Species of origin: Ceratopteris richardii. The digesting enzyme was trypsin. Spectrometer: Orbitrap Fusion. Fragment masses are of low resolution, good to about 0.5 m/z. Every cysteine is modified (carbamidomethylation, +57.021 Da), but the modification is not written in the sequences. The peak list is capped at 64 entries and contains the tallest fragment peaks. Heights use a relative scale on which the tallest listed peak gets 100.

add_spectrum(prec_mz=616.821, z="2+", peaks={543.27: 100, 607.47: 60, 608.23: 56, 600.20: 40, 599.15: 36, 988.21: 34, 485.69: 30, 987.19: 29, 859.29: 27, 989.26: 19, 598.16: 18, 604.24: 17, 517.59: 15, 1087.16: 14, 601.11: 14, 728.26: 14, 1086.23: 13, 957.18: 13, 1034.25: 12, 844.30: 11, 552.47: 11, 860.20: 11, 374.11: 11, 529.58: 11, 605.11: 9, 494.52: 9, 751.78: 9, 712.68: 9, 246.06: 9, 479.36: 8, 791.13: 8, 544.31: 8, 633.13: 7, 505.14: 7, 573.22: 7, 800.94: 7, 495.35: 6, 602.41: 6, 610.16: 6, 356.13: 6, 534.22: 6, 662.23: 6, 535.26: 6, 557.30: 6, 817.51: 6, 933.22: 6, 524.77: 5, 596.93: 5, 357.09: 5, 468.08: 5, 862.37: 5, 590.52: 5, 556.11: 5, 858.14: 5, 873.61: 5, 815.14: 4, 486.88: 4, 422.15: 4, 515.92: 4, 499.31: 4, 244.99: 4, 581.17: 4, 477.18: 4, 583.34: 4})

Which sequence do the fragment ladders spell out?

The precursor ion at m/z 616.821 carries charge 2+, so its neutral mass is 1231.627 Da.

y series, reading in from the C-terminus, initial value water plus a proton (19.018):
y2 246.06: +227.04 = maybe A + R, or K/Q + V, or L/I + N; order not shown
y 600.20: +354.14 = an unresolved gap
y 728.26: +128.06 = K/Q
y 859.29: +131.03 = M
y 988.21: +128.92 = E
Subtracting the last y ion from MH+: 244.42 = maybe D + E, or F + P, or L/I + M, or M(+15.99) + P; order not shown

The b series is read from the N-terminus and starts from a proton (1.007):
b2 244.99: +243.98 = maybe D + E, or F + P, or L/I + M, or M(+15.99) + P; order not shown
b3 374.11: +129.12 = E
b4 505.14: +131.03 = M
b5 633.13: +127.99 = K/Q
b7 858.14: +225.01 = maybe K/Q + P; order not shown
b8 987.19: +129.05 = E
b9 1086.23: +99.04 = V
Between the last b ion and the whole peptide (MH+ - H2O): 128.39 = K/Q

From these steps alone: <gap 243.98>EM(K/Q)<gap 225.01>EV(K/Q).

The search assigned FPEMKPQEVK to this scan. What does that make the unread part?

The gap of 243.98 is FP, calculated 244.121.
The gap of 225.01 is PQ, calculated 225.111.
Its calculated mass is 1231.627 Da, and the precursor gives 1231.627.

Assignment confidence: secure
Interpreted peaks: y2 at 246.06; y5 at 600.20; y6 at 728.26; y7 at 859.29; y8 at 988.21; y9^2+ at 543.27; b2 at 244.99; b3 at 374.11; b4 at 505.14; b5 at 633.13; b7 at 858.14; b8 at 987.19; b9 at 1086.23; a4 at 477.18; y8^2+ or b8^2+ at 494.52; precursor-H2O^2+ at 607.47; y5 M+1 at 601.11; y7 M+1 at 860.20; y8 M+1 at 989.26